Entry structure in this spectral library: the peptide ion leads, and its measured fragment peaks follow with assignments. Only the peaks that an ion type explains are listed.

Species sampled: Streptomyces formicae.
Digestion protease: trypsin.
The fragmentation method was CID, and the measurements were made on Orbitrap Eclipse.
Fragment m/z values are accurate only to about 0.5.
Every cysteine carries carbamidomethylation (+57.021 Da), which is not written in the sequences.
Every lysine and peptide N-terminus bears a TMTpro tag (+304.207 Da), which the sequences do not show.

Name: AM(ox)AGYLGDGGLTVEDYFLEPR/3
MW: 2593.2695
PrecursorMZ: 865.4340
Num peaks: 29
272.2 24 y2+
401.2 40 y3+
514.4 13 y4+
607.2 11 b10++
661.4 21 y5+
663.9 12 b11++
705.6 9 b12-H2O++
714.6 24 b12++
754.9 35 b13-H2O++
814.4 14 b5+
825.4 8 y15-H2O++
828.6 8 b14++
886.4 8 b15++
927.5 13 b6+
967.9 31 b16++
1027.5 15 y19-H2O++
1037.0 14 y19++
1041.5 51 b17++
1068.5 26 y8+
1069.4 18 y8+ iso1
1098.0 100 b18++
1162.5 41 b19++
1167.5 14 y9+
1168.5 8 y9+ iso1
1268.5 14 y10+
1326.7 10 b11+
1327.7 9 b11+ iso1
1526.8 17 b13+
1527.8 15 b13+ iso1
Estimated confidence: very high

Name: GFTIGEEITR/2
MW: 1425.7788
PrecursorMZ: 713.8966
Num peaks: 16
362.2 15 b1+
389.3 37 y3+
509.3 29 b2+
518.3 64 y4+
610.3 33 b3+
687.4 18 y6-NH3+
704.3 27 y6+
705.0 100 precursor-H2O++
723.5 34 b4+
817.4 24 y7+
909.5 74 b6+
918.5 38 y8+
1038.5 97 b7+
1065.5 26 y9+
1151.7 36 b8+
1252.7 34 b9+
Estimated confidence: very high